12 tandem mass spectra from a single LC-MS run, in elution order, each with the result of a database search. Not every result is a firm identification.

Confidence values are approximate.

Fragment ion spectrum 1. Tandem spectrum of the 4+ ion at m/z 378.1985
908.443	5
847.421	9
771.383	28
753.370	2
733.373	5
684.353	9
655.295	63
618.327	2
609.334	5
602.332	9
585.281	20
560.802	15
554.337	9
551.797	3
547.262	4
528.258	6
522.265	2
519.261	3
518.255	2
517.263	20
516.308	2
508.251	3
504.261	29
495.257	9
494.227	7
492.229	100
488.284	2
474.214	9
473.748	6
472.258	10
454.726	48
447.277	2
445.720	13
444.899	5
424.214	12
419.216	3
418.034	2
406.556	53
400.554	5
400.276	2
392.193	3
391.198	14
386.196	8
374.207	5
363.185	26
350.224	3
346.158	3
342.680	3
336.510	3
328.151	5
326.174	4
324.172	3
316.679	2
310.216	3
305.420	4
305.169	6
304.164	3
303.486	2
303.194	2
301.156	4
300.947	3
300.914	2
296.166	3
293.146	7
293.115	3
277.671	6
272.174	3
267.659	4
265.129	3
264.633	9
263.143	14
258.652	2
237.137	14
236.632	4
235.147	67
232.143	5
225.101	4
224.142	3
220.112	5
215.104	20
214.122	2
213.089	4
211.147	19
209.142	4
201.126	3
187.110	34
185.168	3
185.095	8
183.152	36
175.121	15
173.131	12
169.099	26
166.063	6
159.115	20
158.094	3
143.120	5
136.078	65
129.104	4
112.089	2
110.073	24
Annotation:
- y1+, 175.121
- y2+, 304.164
- y3+, 391.198
- y4+, 528.258
- y4++, 264.633
- y5+, 585.281
- y5++, 293.146
- y6+, 684.353
- y6++, 342.680
- y7+, 771.383
- y7++, 386.196
- y8+, 908.443
- y8++, 454.726
- y8+++, 303.486
- y9++, 504.261
- y9+++, 336.510
- y1-NH3+, 158.094
- y7-H2O+, 753.370
- y8-H2O++, 445.720
- y9-H2O++, 495.257
- internal VHS, 324.172
- immonium H, 110.073
- immonium R-NH3, 112.089
Peptide candidates:
#1 IEKMVHSVGHSER isolated at M+1 (probable)

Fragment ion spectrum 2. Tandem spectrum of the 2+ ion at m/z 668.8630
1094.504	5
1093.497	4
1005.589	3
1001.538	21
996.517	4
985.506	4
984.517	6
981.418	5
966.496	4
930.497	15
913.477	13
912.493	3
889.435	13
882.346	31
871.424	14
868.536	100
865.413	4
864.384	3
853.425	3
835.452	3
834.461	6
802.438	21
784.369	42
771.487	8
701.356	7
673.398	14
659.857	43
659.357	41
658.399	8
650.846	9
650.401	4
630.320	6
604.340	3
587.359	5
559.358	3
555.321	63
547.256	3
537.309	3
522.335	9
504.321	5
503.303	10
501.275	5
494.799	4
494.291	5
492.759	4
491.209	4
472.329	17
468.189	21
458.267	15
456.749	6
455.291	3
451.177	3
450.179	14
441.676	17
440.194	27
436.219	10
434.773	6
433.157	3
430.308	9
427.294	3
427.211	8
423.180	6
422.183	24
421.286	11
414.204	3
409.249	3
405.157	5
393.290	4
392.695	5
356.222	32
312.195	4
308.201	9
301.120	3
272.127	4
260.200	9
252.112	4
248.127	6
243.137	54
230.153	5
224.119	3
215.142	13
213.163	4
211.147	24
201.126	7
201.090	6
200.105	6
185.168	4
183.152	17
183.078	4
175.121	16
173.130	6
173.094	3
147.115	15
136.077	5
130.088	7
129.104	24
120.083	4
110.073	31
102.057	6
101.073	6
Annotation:
- y1+, 175.121
- y4+, 472.329
- y5+, 587.359
- y6+, 658.399
- y7+, 771.487
- y8+, 868.536
- y8++, 434.773
- y9+, 1005.589
- y9++, 503.303
- b4+, 468.189
- b8+, 864.384
- y9-H2O++, 494.291
- b4-H2O+, 450.179
- a1+, 102.057
- a4+, 440.194
- p-H2O++, 659.357
- p-NH3++, 659.857
- immonium H, 110.073
Peptide candidates:
#1 ESNHPLADAILR isolated at M+1 (confident)

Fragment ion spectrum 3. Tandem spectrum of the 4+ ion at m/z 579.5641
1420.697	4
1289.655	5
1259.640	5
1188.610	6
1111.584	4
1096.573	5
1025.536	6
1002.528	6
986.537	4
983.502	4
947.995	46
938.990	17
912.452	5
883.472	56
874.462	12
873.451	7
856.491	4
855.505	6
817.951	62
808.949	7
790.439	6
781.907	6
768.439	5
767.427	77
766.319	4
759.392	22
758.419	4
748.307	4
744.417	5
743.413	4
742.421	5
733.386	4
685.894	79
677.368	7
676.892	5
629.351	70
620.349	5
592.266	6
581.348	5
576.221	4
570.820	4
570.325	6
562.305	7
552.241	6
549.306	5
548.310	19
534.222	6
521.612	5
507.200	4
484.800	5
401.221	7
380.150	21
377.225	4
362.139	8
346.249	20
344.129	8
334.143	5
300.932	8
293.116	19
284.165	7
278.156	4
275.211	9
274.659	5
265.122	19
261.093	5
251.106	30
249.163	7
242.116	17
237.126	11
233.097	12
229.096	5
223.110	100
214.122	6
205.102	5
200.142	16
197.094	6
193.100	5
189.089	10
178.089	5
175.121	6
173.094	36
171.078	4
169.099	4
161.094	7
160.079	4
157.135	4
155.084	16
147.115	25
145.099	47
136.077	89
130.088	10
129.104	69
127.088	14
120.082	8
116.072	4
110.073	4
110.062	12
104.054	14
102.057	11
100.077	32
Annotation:
- y1+, 175.121
- y3+, 401.221
- y7+, 873.451
- y8+, 986.537
- y13++, 759.392
- b2+, 214.122
- b2-NH3+, 197.094
- immonium E, 102.057
- immonium F, 120.082
Peptide candidates:
#1 VNNIDLKPASEFITENKPER isolated at M+1 (possible)

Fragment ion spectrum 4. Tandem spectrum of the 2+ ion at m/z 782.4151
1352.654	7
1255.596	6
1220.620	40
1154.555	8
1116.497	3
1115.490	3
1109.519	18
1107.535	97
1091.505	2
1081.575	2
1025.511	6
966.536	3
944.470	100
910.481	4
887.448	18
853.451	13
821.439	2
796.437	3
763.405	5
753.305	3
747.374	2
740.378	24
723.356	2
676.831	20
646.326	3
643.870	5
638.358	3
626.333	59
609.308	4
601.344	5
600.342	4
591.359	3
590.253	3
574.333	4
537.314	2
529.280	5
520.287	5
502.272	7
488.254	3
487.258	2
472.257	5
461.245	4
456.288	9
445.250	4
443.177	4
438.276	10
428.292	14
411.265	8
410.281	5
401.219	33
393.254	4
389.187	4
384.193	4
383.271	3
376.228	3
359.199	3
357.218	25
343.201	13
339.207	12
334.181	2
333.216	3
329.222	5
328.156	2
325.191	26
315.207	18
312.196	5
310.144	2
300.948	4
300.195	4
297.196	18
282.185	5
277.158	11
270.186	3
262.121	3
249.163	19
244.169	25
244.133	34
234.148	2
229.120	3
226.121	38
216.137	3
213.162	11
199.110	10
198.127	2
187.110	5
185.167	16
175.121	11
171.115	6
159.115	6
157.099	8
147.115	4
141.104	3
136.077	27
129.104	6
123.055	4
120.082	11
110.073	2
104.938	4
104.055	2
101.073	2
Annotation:
- y1+, 175.121
- y3+, 401.219
- y4+, 472.257
- y5+, 529.280
- y6+, 626.333
- y7+, 740.378
- y8+, 887.448
- y9+, 944.470
- y10+, 1107.535
- y11+, 1220.620
- b2+, 157.099
- b3+, 244.133
- b4+, 343.201
- b5+, 456.288
- y3-NH3+, 384.193
- y6-NH3+, 609.308
- y7-NH3+, 723.356
- b3-H2O+, 226.121
- b4-H2O+, 325.191
- b5-H2O+, 438.276
- b6-H2O+, 601.344
- a2+, 129.104
- a3+, 216.137
- a4+, 315.207
- a5+, 428.292
- internal SV-CO, 159.115
- internal VL-CO, 185.167
- internal SV, 187.110
- internal VL, 213.162
- internal LY-CO, 249.163
- internal FN, 262.121
- internal LY, 277.158
- internal SVL-H2O, 282.185
- internal SVL, 300.195
- internal LYG, 334.181
- internal GSVL, 357.218
- internal VLY, 376.228
- immonium F, 120.082
- immonium Y, 136.077
Peptide candidates:
#1 VGSVLYGFNPGAPER isolated at M+1 (confident)

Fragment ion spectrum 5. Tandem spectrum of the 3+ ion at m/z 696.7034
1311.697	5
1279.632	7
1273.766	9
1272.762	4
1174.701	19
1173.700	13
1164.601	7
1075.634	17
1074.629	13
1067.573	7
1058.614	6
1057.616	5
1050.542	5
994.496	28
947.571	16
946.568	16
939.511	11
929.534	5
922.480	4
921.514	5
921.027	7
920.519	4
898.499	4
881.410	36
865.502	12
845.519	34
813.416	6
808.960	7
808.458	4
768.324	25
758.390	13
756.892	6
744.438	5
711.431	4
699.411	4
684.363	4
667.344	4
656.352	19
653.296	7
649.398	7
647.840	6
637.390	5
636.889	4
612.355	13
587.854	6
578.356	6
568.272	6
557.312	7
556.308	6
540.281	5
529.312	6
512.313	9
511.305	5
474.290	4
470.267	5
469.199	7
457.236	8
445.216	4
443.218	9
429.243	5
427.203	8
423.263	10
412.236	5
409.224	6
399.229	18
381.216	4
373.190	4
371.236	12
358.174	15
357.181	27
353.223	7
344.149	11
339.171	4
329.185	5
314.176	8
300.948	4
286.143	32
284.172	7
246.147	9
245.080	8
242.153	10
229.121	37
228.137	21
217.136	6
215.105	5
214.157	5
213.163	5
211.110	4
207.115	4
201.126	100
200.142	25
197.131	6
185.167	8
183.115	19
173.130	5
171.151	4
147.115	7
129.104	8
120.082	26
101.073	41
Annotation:
- y1+, 147.115
- y2+, 284.172
- y3+, 412.236
- y4+, 511.305
- y5+, 612.355
- y8+, 939.511
- y9+, 1067.573
- y11+, 1311.697
- y11++, 656.352
- y13++, 756.892
- b2+, 228.137
- y1-H2O+, 129.104
- y8-NH3+, 922.480
- y9-NH3+, 1050.542
- y11-NH3++, 647.840
- b2-NH3+, 211.110
- b4-NH3+, 445.216
- b5-H2O+, 557.312
- b7-H2O+, 758.390
- a1+, 101.073
- a2+, 200.142
- internal TVQ, 329.185
- internal PFQ, 373.190
- immonium F, 120.082
- y4+ isotope, 512.313
Peptide candidates:
#1 QVFSISNPFQNNVTVQHK isolated at M+1 (confident)

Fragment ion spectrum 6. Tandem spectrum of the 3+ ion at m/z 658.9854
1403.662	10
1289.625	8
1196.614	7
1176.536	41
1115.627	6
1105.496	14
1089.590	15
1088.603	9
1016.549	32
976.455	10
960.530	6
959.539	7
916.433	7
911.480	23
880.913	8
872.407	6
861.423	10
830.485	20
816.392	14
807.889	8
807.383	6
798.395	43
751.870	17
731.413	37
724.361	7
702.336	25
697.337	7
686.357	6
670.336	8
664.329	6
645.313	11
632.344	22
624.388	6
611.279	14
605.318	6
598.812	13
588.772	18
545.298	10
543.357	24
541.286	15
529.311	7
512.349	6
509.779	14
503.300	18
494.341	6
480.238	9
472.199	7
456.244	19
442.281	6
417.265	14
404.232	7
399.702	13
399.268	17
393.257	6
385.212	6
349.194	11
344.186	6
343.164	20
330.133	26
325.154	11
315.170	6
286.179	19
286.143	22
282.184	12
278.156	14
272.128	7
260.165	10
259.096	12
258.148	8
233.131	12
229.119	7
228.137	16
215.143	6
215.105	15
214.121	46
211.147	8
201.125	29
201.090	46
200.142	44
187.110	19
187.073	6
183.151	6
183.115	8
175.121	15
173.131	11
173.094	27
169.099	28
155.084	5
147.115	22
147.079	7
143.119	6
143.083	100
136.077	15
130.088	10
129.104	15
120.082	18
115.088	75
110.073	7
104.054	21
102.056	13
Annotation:
- y1+, 147.115
- y2+, 278.156
- y3+, 349.194
- y4+, 480.238
- y5+, 611.279
- y6+, 724.361
- y7+, 861.423
- y8+, 976.455
- y9+, 1105.496
- y10+, 1176.536
- y10++, 588.772
- y11+, 1289.625
- y11++, 645.313
- y12+, 1403.662
- y12++, 702.336
- y13++, 751.870
- y14++, 816.392
- y15++, 880.913
- y16++, 916.433
- b2+, 143.083
- b3+, 214.121
- b4+, 343.164
- y1-H2O+, 129.104
- y1-NH3+, 130.088
- y14-H2O++, 807.383
- y15-NH3++, 872.407
- b4-H2O+, 325.154
- a2+, 115.088
- a4+, 315.170
- internal AAE, 272.128
- internal AEE, 330.133
- immonium E, 102.056
- immonium M, 104.054
- immonium H, 110.073
- y14-H2O++ isotope, 807.889
Peptide candidates:
#1 AAAEEVNIAEDHIMMAMK isolated at M+1 (confident)

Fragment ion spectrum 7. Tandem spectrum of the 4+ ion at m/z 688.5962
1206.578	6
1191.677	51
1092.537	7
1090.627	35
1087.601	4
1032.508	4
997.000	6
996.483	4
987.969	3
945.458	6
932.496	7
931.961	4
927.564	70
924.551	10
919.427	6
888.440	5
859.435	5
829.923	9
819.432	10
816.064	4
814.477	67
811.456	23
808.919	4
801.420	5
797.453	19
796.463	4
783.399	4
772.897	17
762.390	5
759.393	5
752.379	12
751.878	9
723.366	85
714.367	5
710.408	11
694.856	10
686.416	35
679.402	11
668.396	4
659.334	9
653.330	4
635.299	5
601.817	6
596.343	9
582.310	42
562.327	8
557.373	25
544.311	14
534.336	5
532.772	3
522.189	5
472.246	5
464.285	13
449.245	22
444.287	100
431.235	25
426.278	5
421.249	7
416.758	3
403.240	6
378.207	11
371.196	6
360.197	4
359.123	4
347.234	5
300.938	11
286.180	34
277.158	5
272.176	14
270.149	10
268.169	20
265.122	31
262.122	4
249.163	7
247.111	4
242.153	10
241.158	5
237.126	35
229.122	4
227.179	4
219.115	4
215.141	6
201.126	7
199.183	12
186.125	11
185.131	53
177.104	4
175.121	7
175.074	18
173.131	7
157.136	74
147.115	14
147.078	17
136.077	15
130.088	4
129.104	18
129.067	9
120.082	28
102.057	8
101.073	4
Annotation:
- y1+, 175.121
- y4+, 582.310
- y5+, 710.408
- y6+, 811.456
- y7+, 924.551
- y8+, 1087.601
- y8++, 544.311
- y9++, 601.817
- y10++, 659.334
- y11++, 694.856
- y12++, 723.366
- y13++, 772.897
- y14++, 829.923
- y16++, 931.961
- y17++, 996.483
- y20+++, 783.399
- y22+++, 859.435
- b2+, 175.074
- b7+, 759.393
- b8+, 888.440
- b9+, 945.458
- b10+, 1092.537
- b11+, 1206.578
- b12++, 653.330
- y12-H2O++, 714.367
- y17-NH3++, 987.969
- b3-H2O+, 270.149
- b7-H2O++, 371.196
- a2+, 147.078
- internal GADD, 359.123
- internal YLT-H2O, 360.197
- internal YLT, 378.207
- internal LDDK, 472.246
- immonium E, 102.057
- immonium F, 120.082
- immonium Y, 136.077
Peptide candidates:
#1 SSLDDKIEGFNVGADDYLTKPFYR isolated at M+1 (confident)

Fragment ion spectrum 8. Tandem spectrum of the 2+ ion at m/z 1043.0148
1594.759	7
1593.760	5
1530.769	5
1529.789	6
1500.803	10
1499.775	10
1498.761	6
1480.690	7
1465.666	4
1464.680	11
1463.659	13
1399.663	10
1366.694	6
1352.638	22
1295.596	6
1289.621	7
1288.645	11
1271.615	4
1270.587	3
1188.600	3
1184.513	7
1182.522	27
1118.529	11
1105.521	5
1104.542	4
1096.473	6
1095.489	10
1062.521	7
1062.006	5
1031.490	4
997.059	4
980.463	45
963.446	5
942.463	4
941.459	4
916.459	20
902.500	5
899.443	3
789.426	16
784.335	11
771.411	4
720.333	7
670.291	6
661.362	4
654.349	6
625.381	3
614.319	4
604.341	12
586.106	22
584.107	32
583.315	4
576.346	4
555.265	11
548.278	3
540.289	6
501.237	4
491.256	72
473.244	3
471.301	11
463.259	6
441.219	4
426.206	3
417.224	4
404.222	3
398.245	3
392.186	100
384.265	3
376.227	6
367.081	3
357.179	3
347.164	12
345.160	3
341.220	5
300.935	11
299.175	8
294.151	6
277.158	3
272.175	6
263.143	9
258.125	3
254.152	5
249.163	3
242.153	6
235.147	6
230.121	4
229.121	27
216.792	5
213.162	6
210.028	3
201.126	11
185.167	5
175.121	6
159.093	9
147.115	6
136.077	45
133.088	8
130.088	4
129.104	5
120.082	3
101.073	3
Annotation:
- y1+, 147.115
- y2+, 294.151
- y3+, 441.219
- y4+, 555.265
- y5+, 670.291
- y6+, 784.335
- y8+, 980.463
- y9+, 1095.489
- y10+, 1182.522
- y11+, 1295.596
- y12+, 1352.638
- y13+, 1480.690
- y14+, 1593.760
- b2+, 229.121
- b3+, 392.186
- b4+, 491.256
- b5+, 604.341
- b7+, 789.426
- b8+, 902.500
- y1-H2O+, 129.104
- y1-NH3+, 130.088
- y8-CH4SO+, 916.459
- y8-NH3+, 963.446
- y9-CH4SO+, 1031.490
- y10-CH4SO+, 1118.529
- y13-NH3+, 1463.659
- b4-H2O+, 473.244
- b7-H2O+, 771.411
- a2+, 201.126
- a4+, 463.259
- a5+, 576.346
- internal VI-CO, 185.167
- internal VI, 213.162
- internal YV-CO, 235.147
- internal IQ, 242.153
- internal LY-CO, 249.163
- internal YV, 263.143
- internal LY, 277.158
- internal IQG, 299.175
- internal VIQ, 341.220
- internal LYV, 376.227
- internal VIQG, 398.245
- internal DPVN, 426.206
- immonium Q, 101.073
- immonium F, 120.082
- immonium Y, 136.077
- y14+ isotope, 1594.759
Peptide candidates:
#1 DLYVIQGISDPVNDNFM[Oxidation]K isolated at M+1 (confident)

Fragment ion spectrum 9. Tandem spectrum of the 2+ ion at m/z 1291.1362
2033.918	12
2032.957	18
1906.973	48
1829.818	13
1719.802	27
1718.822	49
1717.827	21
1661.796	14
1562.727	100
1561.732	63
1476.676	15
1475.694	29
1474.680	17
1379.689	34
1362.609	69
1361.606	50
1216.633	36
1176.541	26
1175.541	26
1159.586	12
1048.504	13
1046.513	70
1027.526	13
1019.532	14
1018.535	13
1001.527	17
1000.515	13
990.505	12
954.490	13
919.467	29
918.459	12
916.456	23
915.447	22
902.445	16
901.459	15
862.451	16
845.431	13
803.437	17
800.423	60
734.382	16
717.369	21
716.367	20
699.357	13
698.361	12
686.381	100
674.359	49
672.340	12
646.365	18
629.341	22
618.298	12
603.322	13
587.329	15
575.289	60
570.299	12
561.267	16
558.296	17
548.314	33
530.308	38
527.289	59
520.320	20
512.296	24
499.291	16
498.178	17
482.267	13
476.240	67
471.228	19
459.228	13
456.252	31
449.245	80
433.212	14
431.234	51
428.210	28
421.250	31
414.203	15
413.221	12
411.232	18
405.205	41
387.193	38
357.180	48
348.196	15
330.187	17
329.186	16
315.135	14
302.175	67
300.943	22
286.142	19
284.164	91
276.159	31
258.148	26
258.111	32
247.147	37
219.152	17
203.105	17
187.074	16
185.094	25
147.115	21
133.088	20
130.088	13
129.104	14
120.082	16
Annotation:
- y1+, 147.115
- y2+, 276.159
- y3+, 405.205
- y4+, 476.240
- y6+, 686.381
- y7+, 800.423
- y8+, 915.447
- y10+, 1175.541
- y12+, 1361.606
- y13+, 1474.680
- y14+, 1561.732
- y16+, 1717.827
- b2+, 203.105
- b3+, 302.175
- b4+, 449.245
- b5+, 548.314
- b7+, 734.382
- b9+, 919.467
- b10+, 1018.535
- y1-H2O+, 129.104
- y1-NH3+, 130.088
- y2-H2O+, 258.148
- y3-H2O+, 387.193
- b2-H2O+, 185.094
- b3-H2O+, 284.164
- b4-H2O+, 431.234
- b5-H2O+, 530.308
- b6-H2O+, 587.329
- b7-H2O+, 716.367
- b9-H2O+, 901.459
- b9-NH3+, 902.445
- b10-H2O+, 1000.515
- a4+, 421.250
- a5+, 520.320
- internal VGE, 286.142
- internal GEQ, 315.135
- internal TVF-H2O, 330.187
- internal TVF, 348.196
- internal PLAE, 411.232
- internal VGEQ, 414.203
- internal FVGE, 433.212
- immonium F, 120.082
- b7-H2O+ isotope, 717.369
- y8+ isotope, 916.456
- b10+ isotope, 1019.532
- y10+ isotope, 1176.541
- y12+ isotope, 1362.609
- y13+ isotope, 1475.694
- y14+ isotope, 1562.727
- y16+ isotope, 1718.822
Peptide candidates:
#1 TTVFVGEQGVSLADEMDNPLAEEK isolated at M+2 (confident)

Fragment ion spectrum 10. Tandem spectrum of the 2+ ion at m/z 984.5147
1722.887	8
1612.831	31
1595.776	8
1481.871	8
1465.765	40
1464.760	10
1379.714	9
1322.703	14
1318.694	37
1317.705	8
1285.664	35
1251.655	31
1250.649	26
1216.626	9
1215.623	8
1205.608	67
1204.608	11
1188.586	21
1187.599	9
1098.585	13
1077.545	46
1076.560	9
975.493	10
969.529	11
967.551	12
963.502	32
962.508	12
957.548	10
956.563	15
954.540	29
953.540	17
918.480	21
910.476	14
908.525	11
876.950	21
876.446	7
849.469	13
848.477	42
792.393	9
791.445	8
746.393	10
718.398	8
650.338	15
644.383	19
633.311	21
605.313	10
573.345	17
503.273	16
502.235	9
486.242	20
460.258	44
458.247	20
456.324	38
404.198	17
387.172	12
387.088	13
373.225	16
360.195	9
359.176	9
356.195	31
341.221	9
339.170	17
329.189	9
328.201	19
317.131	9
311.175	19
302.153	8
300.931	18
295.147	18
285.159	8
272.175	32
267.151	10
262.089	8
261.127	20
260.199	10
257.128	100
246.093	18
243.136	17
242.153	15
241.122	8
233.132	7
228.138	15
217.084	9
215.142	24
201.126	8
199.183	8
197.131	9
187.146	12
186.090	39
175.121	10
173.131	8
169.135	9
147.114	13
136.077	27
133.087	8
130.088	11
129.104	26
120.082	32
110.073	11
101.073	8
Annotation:
- y1+, 175.121
- y2+, 272.175
- y3+, 373.225
- y4+, 460.258
- y5+, 573.345
- y6+, 644.383
- y7+, 791.445
- y8+, 848.477
- y9+, 963.502
- y10+, 1077.545
- y11+, 1205.608
- y12+, 1318.694
- y13+, 1465.765
- y14+, 1612.831
- b2+, 186.090
- b3+, 257.128
- b4+, 356.195
- b5+, 503.273
- b6+, 650.338
- y11-H2O+, 1187.599
- y11-NH3+, 1188.586
- b4-NH3+, 339.170
- b5-NH3+, 486.242
- b6-NH3+, 633.311
- b7-NH3+, 746.393
- a4+, 328.201
- internal IS-CO, 173.131
- internal IS, 201.126
- internal IQ, 242.153
- internal FF-CO, 267.151
- internal NAV, 285.159
- internal FF, 295.147
- immonium Q, 101.073
- immonium F, 120.082
Peptide candidates:
#1 ANAVFFIQNN[Deamidated]GFAISTPR (confident)
Error: +12.6 ppm

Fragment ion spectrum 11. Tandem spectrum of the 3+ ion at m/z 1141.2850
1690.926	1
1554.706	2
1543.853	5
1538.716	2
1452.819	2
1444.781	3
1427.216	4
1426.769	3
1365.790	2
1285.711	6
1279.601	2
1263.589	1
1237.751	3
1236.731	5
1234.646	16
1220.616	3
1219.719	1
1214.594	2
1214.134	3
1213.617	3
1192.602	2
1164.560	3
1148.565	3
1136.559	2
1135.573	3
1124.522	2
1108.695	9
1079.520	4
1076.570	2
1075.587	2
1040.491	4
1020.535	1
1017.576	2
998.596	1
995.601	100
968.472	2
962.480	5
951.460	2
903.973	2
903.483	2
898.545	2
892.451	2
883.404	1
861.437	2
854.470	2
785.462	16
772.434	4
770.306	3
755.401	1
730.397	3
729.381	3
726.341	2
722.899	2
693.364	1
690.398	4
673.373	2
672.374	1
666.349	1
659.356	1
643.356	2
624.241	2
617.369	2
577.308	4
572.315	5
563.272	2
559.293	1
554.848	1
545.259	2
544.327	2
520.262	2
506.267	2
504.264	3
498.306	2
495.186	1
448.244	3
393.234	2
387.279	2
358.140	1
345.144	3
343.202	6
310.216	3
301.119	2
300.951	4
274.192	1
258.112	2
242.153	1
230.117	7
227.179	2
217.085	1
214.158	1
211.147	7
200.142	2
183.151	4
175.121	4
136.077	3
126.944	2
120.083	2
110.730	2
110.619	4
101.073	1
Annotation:
- y1+, 175.121
- y2+, 274.192
- y3+, 387.279
- y5+, 617.369
- y7+, 785.462
- y7++, 393.234
- y8+, 898.545
- y9+, 995.601
- y9++, 498.306
- y10+, 1108.695
- y10++, 554.848
- y11+, 1236.731
- y12+, 1365.790
- y13+, 1452.819
- b2+, 230.117
- b3+, 343.202
- b4+, 506.267
- b5+, 577.308
- b6+, 690.398
- b8+, 892.451
- b9+, 1020.535
- b10+, 1135.573
- b11+, 1234.646
- b12++, 666.349
- b13+, 1444.781
- b13++, 722.899
- b14+, 1543.853
- b14++, 772.434
- b15+, 1690.926
- b16++, 903.483
- b21++, 1213.617
- y11-NH3+, 1219.719
- b5-H2O+, 559.293
- b6-H2O+, 672.374
- b6-NH3+, 673.373
- b13-H2O+, 1426.769
- b20-NH3++, 1148.565
- internal PL-CO, 183.151
- internal PL, 211.147
- internal QL-CO, 214.158
- internal SE, 217.085
- internal QL, 242.153
- internal EQ, 258.112
- internal VPL, 310.216
- internal SEQ, 345.144
- internal PLVFD, 572.315
- immonium Q, 101.073
- immonium F, 120.083
- immonium Y, 136.077
Peptide candidates:
#1 TQLYAISDKDVPLVFDYSEQIPLPATEIVR isolated at M+1 (confident)

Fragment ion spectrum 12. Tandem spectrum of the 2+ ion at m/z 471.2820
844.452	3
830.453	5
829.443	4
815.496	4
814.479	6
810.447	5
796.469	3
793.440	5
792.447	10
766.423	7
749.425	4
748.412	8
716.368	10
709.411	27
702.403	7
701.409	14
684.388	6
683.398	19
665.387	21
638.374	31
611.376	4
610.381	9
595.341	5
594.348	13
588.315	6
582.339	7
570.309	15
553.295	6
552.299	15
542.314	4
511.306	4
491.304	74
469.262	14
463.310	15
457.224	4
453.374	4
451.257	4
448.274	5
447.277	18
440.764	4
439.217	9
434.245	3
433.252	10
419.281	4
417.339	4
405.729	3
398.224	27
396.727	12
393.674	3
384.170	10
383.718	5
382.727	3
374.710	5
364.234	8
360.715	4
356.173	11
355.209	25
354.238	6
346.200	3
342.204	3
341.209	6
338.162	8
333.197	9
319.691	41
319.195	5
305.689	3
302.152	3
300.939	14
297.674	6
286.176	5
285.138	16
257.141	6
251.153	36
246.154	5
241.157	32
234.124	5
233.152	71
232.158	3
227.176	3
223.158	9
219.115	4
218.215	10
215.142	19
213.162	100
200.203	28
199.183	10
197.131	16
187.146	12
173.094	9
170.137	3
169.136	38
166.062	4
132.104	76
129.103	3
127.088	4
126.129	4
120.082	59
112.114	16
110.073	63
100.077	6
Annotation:
- y1+, 132.104
- y2+, 233.152
- y4+, 451.257
- y5+, 588.315
- y6+, 701.409
- y7+, 814.479
- b2+, 241.157
- b3+, 354.238
- b4+, 491.304
- b4++, 246.154
- b5+, 638.374
- b5++, 319.691
- b6+, 709.411
- b6++, 355.209
- b7+, 810.447
- b7++, 405.729
- y2-H2O+, 215.142
- y3-H2O+, 286.176
- y4-H2O+, 433.252
- y5-H2O+, 570.309
- y6-H2O+, 683.398
- y6-H2O++, 342.204
- y7-H2O+, 796.469
- b6-H2O++, 346.200
- b7-H2O+, 792.447
- b7-H2O++, 396.727
- a1+, 100.077
- a2+, 213.162
- a4+, 463.310
- a5+, 610.381
- internal AT, 173.094
- internal LL-CO, 199.183
- internal FA, 219.115
- internal LH-CO, 223.158
- internal LL, 227.176
- internal LH, 251.153
- internal HF-CO, 257.141
- internal HF, 285.138
- internal HFA, 356.173
- internal LHF, 398.224
- internal HFAT, 457.224
- internal LHFA, 469.262
- internal LLHF, 511.306
- immonium H, 110.073
- immonium F, 120.082
Peptide candidates:
#1 [Delta:H(2)C(2)]-TLLHFATL (probable)
Error: +11.9 ppm

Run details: Experimental condition: material: bacterial cells; medium: meat simulation medium; time: exponential growth phase. Proteins were digested with trypsin. The measurements used Q Exactive HF-X as the mass spectrometer and HCD for fragmentation.